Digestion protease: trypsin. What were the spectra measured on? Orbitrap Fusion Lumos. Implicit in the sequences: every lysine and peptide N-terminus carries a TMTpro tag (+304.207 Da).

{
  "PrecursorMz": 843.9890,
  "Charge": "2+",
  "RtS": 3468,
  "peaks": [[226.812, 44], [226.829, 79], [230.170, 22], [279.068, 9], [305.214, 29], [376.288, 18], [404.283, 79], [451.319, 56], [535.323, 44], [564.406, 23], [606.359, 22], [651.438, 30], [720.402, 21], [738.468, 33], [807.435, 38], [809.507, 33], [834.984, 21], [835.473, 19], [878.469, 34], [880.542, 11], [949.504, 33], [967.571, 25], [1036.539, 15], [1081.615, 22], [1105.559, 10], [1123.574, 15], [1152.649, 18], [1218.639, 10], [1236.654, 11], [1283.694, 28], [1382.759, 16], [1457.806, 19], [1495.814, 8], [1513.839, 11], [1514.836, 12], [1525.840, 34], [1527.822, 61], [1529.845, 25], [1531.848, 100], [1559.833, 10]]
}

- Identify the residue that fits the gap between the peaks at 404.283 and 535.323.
  Subtraction gives 131.040, which matches the residue mass of methionine (M) (131.040).

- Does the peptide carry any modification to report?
  No modifications to list.

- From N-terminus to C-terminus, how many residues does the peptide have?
  Its length is 11 residues.

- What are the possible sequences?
  VMANSAASSLK, probability 0.99

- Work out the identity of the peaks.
  305.214 is intact tag, 376.288 is a1+, 404.283 is b1+, 451.319 is y1+, 535.323 is b2+, 564.406 is y2+, 606.359 is b3+, 651.438 is y3+, 720.402 is b4+, 738.468 is y4+, 807.435 is b5+, 809.507 is y5+, 834.984 is prec-H2O++, 835.473 is prec-NH3++, 878.469 is b6+, 880.542 is y6+, 949.504 is b7+, 967.571 is y7+, 1036.539 is b8+, 1081.615 is y8+, 1105.559 is b9-H2O+, 1123.574 is b9+, 1152.649 is y9+, 1218.639 is b10-H2O+, 1236.654 is b10+, 1283.694 is y10+

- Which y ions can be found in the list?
  y1, y2, y3, y4, y5, y6, y7, y8, y9 and y10.

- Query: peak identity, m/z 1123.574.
  That peak, m/z 1123.574, is b9+: the first 9 residues (VMANSAASS), charge 1+.

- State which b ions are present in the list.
  b1, b2, b3, b4, b5, b6, b7, b8, b9 and b10.